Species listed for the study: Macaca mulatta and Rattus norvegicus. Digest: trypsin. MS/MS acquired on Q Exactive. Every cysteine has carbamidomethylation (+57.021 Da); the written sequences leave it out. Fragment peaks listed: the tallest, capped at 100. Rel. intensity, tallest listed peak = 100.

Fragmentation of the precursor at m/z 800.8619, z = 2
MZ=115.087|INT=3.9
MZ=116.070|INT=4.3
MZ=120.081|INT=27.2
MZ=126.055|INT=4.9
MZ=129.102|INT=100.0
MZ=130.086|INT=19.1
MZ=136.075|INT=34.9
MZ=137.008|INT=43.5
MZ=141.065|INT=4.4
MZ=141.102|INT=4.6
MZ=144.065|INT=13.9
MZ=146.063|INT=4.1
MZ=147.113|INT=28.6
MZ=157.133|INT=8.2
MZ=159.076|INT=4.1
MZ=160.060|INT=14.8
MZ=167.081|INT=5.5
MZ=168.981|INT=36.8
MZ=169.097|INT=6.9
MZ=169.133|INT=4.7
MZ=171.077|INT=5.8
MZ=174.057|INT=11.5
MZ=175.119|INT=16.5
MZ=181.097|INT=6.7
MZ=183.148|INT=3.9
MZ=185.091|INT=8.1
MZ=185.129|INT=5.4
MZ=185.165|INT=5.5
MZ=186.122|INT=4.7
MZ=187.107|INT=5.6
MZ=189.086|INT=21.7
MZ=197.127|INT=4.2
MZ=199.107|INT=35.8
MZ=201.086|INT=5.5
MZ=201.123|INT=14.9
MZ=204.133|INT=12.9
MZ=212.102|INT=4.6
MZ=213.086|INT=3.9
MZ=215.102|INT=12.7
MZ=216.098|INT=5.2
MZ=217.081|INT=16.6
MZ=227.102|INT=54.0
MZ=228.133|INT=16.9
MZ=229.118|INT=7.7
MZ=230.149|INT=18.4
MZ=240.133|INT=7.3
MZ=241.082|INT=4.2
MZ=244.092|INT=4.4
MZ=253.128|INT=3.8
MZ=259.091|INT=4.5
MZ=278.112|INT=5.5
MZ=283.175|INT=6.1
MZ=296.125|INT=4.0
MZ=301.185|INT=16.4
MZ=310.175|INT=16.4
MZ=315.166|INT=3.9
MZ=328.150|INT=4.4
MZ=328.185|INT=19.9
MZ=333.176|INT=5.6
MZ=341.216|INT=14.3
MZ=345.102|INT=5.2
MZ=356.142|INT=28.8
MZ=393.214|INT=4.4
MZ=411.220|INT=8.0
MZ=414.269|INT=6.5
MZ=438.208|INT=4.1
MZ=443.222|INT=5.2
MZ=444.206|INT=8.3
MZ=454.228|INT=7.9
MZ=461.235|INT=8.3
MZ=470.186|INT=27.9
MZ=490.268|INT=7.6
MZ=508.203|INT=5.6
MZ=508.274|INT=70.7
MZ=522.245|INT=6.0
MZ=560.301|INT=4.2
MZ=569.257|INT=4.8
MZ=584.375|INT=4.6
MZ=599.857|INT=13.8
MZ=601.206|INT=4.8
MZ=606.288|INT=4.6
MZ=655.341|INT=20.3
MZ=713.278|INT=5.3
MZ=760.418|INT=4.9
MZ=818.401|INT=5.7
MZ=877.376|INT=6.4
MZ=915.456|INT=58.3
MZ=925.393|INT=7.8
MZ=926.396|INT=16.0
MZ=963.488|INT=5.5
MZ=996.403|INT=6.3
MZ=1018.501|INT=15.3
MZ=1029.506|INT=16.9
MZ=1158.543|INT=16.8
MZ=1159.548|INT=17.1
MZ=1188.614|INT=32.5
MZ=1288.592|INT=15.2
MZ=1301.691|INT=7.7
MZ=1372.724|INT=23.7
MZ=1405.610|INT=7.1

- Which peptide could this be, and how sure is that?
  DTPEENPYFPTYK
Conf.: 0.99
Other possibilities: none close

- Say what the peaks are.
  147.11 [y1], 310.18 [y2], 411.22 [y3], 508.27 [y4], 655.34 [y5], 818.40 [y6], 915.46 [y7], 1029.51 [y8], 1158.54 [y9], 217.08 [b2], 129.10 [y1-H2O], 130.09 [y1-NH3], 393.21 [y3-H2O], 490.27 [y4-H2O], 296.13 [b3-H2O], 189.09 [a2], 328.15 [internal TPE], 356.14 [internal PEE], 470.19 [internal PEEN], 606.29 [internal PYFPT], 120.08 [imm F], 136.08 [imm Y], 1159.55 [y9+i]
Probable second peptide in the scan: TKALGLEESLVQEGK/2 at m/z 801.44, with 204.13 [y2], 230.15 [b2], 301.19 [b3], 333.18 [y3], 414.27 [b4], 461.24 [y4], 560.30 [y5], 584.38 [b6], 760.42 [y7], 1018.50 [y9], 1301.69 [y12], 1372.72 [y13]